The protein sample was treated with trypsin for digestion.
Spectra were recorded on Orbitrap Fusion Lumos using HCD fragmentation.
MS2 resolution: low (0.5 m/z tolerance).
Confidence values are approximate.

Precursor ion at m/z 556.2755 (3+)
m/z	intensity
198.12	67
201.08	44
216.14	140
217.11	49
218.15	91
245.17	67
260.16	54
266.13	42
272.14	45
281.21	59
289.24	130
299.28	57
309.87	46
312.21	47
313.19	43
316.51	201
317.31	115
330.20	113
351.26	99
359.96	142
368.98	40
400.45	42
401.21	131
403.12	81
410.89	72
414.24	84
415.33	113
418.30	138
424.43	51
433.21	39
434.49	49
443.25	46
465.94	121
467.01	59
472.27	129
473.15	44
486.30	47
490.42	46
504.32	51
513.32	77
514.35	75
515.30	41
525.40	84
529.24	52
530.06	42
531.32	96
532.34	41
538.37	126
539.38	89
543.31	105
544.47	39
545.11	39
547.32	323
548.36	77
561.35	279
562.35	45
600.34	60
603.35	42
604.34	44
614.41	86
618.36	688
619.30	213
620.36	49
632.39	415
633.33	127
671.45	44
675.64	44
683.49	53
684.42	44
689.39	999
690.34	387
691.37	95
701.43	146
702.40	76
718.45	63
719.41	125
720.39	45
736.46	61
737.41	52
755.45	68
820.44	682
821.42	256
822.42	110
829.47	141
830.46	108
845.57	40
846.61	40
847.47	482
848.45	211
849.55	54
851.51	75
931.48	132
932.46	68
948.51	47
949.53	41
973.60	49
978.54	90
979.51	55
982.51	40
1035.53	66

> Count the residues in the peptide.
A total of 16 residues.

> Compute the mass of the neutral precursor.
Neutral mass = 3 × (m/z − 1.00728) = 1665.805 Da.

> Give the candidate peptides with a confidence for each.
KSTPFASQMAAEEAAK
Confidence in the match: 99%

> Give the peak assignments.
218.15,y2
289.24,y3
418.30,y4
547.32,y5
618.36,y6
689.39,y7
820.44,y8
410.89,y8(2+)
948.51,y9
1035.53,y10
216.14,b2
414.24,b4
561.35,b5
632.39,b6
719.41,b7
847.47,b8
978.54,b9
525.40,b10(2+)
401.21,y4-17
600.34,y6-18
931.48,y9-17
465.94,y9-18(2+)
198.12,b2-18
543.31,b5-18
614.41,b6-18
701.43,b7-18
829.47,b8-18
415.33,b8-18(2+)
544.47,b5-18+i
548.36,y5+i
562.35,b5+i
619.30,y6+i
633.33,b6+i
690.34,y7+i
720.39,b7+i
821.42,y8+i
848.45,b8+i
932.46,y9-17+i
979.51,b9+i

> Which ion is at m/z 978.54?
The peak at m/z 978.54 comes from b9, that is, the first 9 residues (KSTPFASQM), charge 1+.

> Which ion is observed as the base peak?
m/z 689.39 is identified as y7, representing the last 7 residues (AAEEAAK), charge 1+.

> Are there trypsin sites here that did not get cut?
Missed sites: 1, after K1.

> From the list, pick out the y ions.
y2, y3, y4, y5, y6, y7, y8, y9 and y10.